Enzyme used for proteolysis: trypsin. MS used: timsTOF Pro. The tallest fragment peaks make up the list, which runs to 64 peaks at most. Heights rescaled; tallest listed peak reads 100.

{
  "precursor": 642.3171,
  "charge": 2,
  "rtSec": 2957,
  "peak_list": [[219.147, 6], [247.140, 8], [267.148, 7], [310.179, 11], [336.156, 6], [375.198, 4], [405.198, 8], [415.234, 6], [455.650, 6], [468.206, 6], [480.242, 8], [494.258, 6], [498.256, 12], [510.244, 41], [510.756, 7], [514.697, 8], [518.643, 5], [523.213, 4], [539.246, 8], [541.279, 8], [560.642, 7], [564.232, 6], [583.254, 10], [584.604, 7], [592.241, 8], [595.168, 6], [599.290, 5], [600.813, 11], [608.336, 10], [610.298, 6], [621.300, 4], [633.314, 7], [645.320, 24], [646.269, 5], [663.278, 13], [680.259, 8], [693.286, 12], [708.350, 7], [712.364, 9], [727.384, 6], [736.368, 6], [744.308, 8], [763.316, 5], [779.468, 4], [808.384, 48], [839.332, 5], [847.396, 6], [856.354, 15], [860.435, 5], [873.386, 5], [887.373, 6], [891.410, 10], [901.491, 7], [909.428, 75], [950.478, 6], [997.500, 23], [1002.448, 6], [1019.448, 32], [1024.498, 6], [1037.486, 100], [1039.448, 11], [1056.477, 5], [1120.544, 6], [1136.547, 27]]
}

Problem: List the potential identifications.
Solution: FVQTYFSTYK (0.99)

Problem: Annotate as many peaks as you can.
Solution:
- 1037.486: y8
- 909.428: y7
- 808.384: y6
- 510.244: y8-H2O(2+)
- 1136.547: y9
- 645.320: y5
- 498.256: y4
- 310.179: y2
- 891.410: y7-H2O
- 247.140: b2
- 480.242: y4-H2O
- 633.314: precursor-H2O(2+)
- 219.147: a2
- 621.300: b5-H2O
- 375.198: b3

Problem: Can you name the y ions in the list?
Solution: y2, y4, y5, y6, y7, y8 and y9.